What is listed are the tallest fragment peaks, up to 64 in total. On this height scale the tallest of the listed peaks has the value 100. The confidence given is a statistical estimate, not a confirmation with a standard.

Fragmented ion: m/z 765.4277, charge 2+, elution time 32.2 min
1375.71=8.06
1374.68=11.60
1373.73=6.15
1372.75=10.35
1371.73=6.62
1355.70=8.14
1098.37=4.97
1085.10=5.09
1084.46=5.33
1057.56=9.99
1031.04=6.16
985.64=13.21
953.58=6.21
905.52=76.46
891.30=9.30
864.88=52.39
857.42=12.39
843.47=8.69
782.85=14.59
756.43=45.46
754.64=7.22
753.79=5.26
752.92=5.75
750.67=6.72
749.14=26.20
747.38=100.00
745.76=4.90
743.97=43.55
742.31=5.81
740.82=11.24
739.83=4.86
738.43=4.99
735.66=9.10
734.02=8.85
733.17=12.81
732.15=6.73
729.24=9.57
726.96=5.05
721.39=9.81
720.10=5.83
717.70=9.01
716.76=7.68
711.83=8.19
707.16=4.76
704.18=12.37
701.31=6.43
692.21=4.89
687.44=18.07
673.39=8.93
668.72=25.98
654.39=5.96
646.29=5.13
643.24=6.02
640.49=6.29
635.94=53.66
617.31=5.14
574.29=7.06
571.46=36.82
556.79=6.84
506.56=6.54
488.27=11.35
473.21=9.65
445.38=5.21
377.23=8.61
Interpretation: (+229.16)-GGETIK(+42.01)QLQER (prob. 90%)
Modifications: a TMT 6/10/11-plex tag on the N-terminus and acetylation on K6
Error: -0.2 ppm
Cleavages seen: 6 of 10
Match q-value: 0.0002
Residues whose order the peaks leave open: G1-E3, L8-E10
Interpreted peaks: 473.21: b3, 574.29: b4, 673.39: y5, 687.44: b5, 756.43: precursor-H2O++, 843.47: y6, 857.42: b6, 985.64: b7, 1057.56: y8, 1355.70: b10

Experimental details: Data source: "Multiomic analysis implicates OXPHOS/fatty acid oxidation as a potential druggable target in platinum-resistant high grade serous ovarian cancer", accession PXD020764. Organism: Homo sapiens. Paired high grade serous ovarian cancer cell lines taken from three patients before and after acquiring platinum resistance were treated with carboplatin (8 and 24 hours) or vehicle, in biological triplicate, and profiled by multiomics to find pathways linked to resistance. These runs are the acetylome of the cell lines, multiplexed as six TMT-10plex groups, each with a pooled bridge channel. Sample conditions: material: cells; health: high grade serous ovarian cancer; extract: acetyl-lysine peptide enrichment (acetylome); multiplexed conditions: cell line pairs (platinum-sensitive and resistant), carboplatin 8 h, 24 h or vehicle, plus bridge channel. Proteolysis: trypsin. Instrument: Orbitrap Fusion, CID. Fragment m/z values are accurate only to about 0.5.